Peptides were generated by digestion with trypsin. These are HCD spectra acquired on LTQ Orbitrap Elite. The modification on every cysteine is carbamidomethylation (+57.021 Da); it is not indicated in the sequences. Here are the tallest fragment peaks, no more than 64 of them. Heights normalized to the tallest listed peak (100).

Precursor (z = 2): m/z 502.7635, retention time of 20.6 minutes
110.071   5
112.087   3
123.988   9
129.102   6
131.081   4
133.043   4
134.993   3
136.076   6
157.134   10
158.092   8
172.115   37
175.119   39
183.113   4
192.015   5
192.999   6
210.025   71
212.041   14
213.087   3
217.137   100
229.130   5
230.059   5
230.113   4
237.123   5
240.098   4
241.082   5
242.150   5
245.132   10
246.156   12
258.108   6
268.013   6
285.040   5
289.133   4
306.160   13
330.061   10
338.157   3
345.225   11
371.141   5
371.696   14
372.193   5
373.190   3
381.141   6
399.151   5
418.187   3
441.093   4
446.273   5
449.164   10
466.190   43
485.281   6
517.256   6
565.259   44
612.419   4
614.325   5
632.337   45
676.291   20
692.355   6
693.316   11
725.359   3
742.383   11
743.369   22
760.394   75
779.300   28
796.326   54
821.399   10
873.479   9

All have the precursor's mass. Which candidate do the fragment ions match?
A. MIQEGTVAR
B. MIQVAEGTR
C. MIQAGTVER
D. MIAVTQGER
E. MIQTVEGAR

It's A: MIQEGTVAR. Per candidate, the matched b and y ions number 9 for A, 6 for B, 6 for C, 4 for D and 7 for E.

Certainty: 99%
What each peak is: 112.087 = imm(R-NH3); 158.092 = y_1-NH3; 175.119 = y_1; 217.137 = a_2; 229.130 = y_2-NH3; 230.113 = QE-CO internal; 240.098 = QE-H2O internal; 242.150 = IQ internal; 245.132 = b_2; 246.156 = y_2; 258.108 = QE internal; 345.225 = y_3; 371.696 = y_7-H2O++; 373.190 = b_3; 446.273 = y_4; 485.281 = y_5-H2O; 614.325 = y_6-H2O; 632.337 = y_6; 742.383 = y_7-H2O; 743.369 = y_7-NH3; 760.394 = y_7; 873.479 = y_8